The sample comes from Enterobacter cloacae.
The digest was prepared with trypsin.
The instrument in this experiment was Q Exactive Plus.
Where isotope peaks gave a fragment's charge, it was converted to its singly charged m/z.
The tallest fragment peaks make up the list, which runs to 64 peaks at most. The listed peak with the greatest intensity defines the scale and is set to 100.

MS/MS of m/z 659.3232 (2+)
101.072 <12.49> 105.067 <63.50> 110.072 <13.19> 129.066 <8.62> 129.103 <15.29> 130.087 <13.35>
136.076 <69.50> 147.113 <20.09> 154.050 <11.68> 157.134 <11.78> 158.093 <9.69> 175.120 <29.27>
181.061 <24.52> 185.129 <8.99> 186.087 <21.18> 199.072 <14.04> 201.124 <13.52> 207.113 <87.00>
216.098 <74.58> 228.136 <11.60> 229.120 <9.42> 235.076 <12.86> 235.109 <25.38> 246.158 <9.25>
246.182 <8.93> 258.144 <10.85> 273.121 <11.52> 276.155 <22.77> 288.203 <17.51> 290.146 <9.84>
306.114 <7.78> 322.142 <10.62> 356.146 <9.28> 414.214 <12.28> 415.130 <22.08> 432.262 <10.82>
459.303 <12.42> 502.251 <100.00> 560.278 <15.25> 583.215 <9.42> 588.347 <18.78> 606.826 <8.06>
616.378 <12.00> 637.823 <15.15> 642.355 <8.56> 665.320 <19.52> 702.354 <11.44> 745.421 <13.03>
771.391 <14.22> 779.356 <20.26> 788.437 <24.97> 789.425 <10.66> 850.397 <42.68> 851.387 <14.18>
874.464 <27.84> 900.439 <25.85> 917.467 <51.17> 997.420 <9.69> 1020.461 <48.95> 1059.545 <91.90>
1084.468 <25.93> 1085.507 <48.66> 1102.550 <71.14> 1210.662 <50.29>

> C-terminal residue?
R, that is, arginine.

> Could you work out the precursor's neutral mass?
It is 1316.632 Da, since (m/z − 1.00728) × 2 gives that value.

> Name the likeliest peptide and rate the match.
#1 SQGQEEAEK(+43.01)LR (90%)

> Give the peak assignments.
101.072 is imm(Q); 158.093 is y1-NH3; 175.120 is y1; 199.072 is b2-NH3; 216.098 is b2; 273.121 is b3; 288.203 is y2; 459.303 is y3; 588.347 is y4; 642.355 is y5-NH3; 771.391 is y6-NH3; 788.437 is y6; 900.439 is y7-NH3; 917.467 is y7; 1085.507 is y9-NH3; 1102.550 is y9

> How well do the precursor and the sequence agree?
Theoretical m/z 659.3233; mass error -0.2 ppm.